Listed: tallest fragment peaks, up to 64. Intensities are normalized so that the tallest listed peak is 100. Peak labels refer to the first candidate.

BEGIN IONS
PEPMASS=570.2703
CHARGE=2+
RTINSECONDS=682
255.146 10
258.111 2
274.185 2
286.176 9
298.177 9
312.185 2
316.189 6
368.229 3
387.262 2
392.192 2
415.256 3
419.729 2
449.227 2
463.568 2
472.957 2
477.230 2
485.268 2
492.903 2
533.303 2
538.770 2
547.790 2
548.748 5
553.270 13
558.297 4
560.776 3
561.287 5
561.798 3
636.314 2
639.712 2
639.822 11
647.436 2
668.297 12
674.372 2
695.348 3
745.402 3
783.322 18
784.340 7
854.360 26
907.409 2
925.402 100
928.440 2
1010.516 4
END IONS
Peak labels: y4 553.27, y5 +D 668.30, y6 +D 783.32, y7 +A 854.36, y8 +A 925.40, b3 +TIA 286.18
Putative peptide: TIAADDSYQR 0.99
Mods: none; Mass error: +0.5 ppm; Backbone bonds with an ion: 5 of 9; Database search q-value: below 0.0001; Source protein: 3-oxoacyl-(Acyl-carrier-protein) synthase (MXAN_0215, Q1DFS6); Location: 127-136; Observed mass: 1138.526 Da

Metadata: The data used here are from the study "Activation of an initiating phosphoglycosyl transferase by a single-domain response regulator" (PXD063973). The sample was obtained from Myxococcus xanthus DK 1622. The sample: strain: DK1622 background; material: cells. Digested with trypsin. Setup: Orbitrap Exploris 480, HCD.